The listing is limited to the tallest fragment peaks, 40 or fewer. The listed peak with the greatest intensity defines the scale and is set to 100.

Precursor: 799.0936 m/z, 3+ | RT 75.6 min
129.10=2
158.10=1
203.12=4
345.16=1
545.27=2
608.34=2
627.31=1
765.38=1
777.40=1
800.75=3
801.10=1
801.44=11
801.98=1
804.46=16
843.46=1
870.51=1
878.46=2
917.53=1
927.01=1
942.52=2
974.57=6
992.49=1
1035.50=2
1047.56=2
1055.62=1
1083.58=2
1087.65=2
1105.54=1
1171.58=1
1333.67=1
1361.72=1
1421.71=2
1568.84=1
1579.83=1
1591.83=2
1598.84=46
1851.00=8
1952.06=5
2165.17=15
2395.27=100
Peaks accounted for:
* 608.34 = y5
* 804.46 = y7 +PV
* 974.57 = y9 +GL
* 1087.65 = y10 +L
* 1568.84 = y15
* 1851.00 = y18 +PGK
* 1952.06 = y19 +T
* 2165.17 = y22 +GGV
* 345.16 = b4
* 545.27 = b6 +VT
* 1171.58 = b13
* 1421.71 = b15 +HL
* 1591.83 = b17 +GL
* 203.12 = a2
* 2395.27 = precursor
Candidates, best first:
- MVGGVTPGKGGTEHLGLPVFNTVK [90%]
Modifications: none; Molecular formula: C107H175N29O31S; Monoisotopic mass: 2394.2730 Da; Mass error: -5.8 ppm; Explained intensity: 65%; Bond coverage: 10 of 23; Protein: Succinate--CoA ligase [ADP-forming] subunit alpha (sucD, C3K6N1); Residues: 35-58; Protein's organism: Pseudomonas fluorescens; Observed mass: 2394.259 Da

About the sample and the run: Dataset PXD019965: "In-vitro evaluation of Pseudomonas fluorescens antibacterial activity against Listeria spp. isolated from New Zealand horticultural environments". Species of origin: Pseudomonas fluorescens. Recorded for this sample: material: cells; medium: BHI broth; time: 24 h growth; extract: whole-cell lysate, tryptic digest. Protease: trypsin. Acquisition instrument: TripleTOF 6600.